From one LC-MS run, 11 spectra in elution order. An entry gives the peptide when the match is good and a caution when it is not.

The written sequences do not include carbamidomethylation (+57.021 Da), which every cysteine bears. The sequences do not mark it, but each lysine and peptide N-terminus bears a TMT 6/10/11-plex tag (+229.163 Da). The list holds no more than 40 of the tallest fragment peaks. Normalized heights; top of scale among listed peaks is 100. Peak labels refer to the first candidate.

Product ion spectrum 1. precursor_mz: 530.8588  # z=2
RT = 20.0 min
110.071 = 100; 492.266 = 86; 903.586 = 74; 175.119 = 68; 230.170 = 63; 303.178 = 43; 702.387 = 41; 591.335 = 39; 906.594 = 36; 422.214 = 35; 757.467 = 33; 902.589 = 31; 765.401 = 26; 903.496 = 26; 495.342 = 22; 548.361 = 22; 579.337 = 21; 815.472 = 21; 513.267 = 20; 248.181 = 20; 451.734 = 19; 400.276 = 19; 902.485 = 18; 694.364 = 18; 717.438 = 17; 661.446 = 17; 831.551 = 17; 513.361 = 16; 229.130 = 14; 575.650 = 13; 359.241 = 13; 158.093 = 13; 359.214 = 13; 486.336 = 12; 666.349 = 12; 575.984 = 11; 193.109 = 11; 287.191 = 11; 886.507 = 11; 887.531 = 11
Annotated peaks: nothing assigned
Top candidate: no peptide assigned

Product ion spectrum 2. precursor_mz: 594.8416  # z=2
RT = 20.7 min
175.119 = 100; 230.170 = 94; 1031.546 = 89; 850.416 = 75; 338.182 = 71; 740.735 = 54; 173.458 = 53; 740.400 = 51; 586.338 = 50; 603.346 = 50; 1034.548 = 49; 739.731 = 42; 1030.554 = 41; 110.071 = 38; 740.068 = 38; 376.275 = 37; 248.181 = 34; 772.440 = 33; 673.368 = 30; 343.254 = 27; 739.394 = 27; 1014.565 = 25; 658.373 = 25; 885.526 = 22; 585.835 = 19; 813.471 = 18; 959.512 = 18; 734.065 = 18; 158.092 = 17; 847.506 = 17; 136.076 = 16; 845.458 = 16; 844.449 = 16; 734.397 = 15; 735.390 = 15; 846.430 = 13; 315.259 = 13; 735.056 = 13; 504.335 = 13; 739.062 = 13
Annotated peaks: 175.119 -> y1, 230.170 -> intact tag, 586.338 -> b3, 603.346 -> y5, 772.440 -> b5, 673.368 -> b4, 343.254 -> b1, 1014.565 -> b7, 885.526 -> b6, 585.835 -> precursor-H2O++, 158.092 -> y1-NH3, 846.430 -> y7, 315.259 -> a1
Top candidate: LQDSVLER
Confidence in the match: fairly high
Calculated monoisotopic mass: 1187.6713 Da | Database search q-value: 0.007 | From protein: Golgi phosphoprotein 3-like (GOLPH3L, Q9H4A5)

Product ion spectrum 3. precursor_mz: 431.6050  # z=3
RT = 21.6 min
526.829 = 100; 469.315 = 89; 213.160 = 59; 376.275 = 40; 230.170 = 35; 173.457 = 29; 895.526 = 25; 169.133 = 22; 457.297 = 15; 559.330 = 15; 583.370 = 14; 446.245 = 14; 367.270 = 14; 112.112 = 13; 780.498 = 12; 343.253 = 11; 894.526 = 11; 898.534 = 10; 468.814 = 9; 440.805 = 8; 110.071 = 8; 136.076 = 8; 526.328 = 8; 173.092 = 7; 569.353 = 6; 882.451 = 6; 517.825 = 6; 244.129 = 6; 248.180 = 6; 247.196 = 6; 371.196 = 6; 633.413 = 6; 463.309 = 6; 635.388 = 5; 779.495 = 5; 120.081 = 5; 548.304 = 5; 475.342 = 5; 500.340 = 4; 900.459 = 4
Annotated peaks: nothing assigned
Top candidate: unassigned

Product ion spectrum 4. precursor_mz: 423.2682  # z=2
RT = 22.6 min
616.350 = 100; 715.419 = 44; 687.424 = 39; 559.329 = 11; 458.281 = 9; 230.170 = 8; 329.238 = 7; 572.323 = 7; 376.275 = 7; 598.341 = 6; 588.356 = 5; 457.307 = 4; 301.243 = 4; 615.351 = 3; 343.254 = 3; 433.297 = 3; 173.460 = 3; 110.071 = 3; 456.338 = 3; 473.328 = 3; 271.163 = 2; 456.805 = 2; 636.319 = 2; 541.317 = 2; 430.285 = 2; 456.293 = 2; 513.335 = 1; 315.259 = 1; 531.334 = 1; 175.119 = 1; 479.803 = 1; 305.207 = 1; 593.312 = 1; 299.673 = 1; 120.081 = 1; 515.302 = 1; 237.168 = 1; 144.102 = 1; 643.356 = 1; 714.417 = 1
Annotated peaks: nothing assigned
Top candidate: unknown

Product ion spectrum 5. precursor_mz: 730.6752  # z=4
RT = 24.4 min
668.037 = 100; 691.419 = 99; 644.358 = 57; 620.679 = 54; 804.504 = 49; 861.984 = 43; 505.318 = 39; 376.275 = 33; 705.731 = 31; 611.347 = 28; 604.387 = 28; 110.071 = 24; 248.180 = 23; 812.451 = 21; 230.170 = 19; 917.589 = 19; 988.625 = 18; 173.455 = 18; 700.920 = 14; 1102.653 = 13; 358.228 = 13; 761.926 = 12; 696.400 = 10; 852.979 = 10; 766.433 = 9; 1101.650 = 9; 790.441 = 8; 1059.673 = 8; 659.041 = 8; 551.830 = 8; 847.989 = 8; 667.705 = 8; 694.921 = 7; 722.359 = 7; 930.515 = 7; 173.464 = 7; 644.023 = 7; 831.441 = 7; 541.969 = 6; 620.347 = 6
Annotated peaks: nothing assigned
Top candidate: no peptide assigned

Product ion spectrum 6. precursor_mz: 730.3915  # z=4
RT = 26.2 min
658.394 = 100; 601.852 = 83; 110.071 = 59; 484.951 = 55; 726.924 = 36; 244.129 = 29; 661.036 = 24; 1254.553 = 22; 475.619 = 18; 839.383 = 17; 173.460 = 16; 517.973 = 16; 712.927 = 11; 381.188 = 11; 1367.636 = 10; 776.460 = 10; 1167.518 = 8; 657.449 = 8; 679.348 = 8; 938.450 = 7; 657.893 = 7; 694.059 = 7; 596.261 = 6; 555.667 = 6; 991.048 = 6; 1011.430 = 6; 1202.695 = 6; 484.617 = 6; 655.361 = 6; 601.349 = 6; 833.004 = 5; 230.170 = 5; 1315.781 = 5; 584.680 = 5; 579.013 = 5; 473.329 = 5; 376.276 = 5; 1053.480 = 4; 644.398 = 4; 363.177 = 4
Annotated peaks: nothing assigned
Top candidate: no peptide assigned

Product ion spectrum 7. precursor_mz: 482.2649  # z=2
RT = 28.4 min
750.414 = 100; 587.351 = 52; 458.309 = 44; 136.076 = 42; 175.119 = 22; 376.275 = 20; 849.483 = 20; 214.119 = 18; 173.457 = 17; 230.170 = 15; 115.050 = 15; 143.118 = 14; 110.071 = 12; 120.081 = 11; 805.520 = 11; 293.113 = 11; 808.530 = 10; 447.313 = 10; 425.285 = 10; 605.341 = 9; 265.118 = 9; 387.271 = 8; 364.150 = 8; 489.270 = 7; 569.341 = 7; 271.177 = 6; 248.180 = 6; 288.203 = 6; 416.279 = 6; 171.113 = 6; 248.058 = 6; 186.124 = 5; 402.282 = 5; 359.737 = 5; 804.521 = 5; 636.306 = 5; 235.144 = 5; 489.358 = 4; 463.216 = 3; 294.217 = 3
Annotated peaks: nothing assigned
Top candidate: not identified

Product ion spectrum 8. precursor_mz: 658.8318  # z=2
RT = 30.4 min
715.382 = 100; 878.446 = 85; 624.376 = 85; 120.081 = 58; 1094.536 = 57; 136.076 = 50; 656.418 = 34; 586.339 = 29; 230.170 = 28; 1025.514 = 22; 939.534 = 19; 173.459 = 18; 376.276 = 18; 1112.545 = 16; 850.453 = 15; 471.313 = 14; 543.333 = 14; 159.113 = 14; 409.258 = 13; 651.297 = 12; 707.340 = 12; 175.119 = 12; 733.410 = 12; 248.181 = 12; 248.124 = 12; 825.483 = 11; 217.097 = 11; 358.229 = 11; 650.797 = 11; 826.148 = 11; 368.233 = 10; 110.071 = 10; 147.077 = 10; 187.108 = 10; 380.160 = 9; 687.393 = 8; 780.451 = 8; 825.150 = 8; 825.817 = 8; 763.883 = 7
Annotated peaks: 715.382 -> b4, 878.446 -> b5, 120.081 -> Imm-F, 1094.536 -> b7-H2O, 136.076 -> Imm-Y, 586.339 -> b3, 230.170 -> intact tag, 1025.514 -> b6, 1112.545 -> b7, 850.453 -> a5, 471.313 -> b2, 358.229 -> b1, 187.108 -> y2-H2O
Top candidate: QIDEYFSVS
Confidence in the match: fairly high
Calculated monoisotopic mass: 1315.6499 Da | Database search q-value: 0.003 | From protein: Isoform 3 of A-kinase anchor protein 14 (AKAP14, Q86UN6-3)

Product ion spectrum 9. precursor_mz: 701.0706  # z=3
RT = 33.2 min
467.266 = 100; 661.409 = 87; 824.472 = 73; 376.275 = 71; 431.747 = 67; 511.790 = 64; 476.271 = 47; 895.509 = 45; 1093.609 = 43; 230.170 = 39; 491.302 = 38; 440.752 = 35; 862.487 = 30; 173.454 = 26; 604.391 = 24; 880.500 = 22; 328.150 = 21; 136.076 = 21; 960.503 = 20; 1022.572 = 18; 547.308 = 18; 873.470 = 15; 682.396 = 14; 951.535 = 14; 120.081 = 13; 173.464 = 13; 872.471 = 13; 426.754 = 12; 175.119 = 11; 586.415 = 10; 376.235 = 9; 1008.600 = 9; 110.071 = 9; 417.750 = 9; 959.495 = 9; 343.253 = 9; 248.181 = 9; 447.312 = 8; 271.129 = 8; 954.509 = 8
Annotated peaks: nothing assigned
Top candidate: no reliable match

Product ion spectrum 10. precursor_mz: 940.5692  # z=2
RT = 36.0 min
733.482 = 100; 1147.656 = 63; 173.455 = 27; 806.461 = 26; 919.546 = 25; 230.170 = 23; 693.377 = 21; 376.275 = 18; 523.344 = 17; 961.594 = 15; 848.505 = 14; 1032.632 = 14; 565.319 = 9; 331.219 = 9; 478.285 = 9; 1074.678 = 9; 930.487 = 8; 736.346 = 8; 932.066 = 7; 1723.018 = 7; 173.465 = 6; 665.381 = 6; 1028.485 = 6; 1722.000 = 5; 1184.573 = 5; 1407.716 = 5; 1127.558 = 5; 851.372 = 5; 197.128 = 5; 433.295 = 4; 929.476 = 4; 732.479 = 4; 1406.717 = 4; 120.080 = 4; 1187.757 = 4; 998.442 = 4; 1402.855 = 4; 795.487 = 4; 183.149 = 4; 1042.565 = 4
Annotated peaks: nothing assigned
Top candidate: no peptide assigned

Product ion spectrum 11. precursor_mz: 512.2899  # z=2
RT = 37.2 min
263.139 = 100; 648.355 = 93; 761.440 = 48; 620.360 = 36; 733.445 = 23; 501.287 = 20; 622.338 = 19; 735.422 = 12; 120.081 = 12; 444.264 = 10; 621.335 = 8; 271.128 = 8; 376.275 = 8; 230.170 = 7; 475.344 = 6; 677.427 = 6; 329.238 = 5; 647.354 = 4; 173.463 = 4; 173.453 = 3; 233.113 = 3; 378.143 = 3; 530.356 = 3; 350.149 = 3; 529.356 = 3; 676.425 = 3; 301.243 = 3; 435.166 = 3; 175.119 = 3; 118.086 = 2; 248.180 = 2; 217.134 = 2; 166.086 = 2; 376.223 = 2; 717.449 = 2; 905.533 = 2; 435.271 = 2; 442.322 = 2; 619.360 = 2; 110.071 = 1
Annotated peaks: 263.139 -> y2, 648.355 -> b4, 761.440 -> b5, 620.360 -> a4, 733.445 -> a5, 501.287 -> b3, 120.081 -> Imm-F, 444.264 -> b2, 230.170 -> intact tag, 329.238 -> b1, 301.243 -> a1, 166.086 -> y1, 376.223 -> y3
Top candidate: VDGFLPF
Confidence in the match: fairly high
Calculated monoisotopic mass: 1022.5640 Da | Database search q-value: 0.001 | From protein: Coiled-coil domain-containing protein 188 (CCDC188, H7C350)

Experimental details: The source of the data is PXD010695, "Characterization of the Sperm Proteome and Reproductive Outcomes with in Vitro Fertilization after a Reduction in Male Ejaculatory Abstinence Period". Sample origin: Homo sapiens. Sample conditions: material: sperm from semen; clinical group: normal. The protein sample was treated with trypsin for digestion. Mass spectrometer Orbitrap Fusion, fragmentation HCD.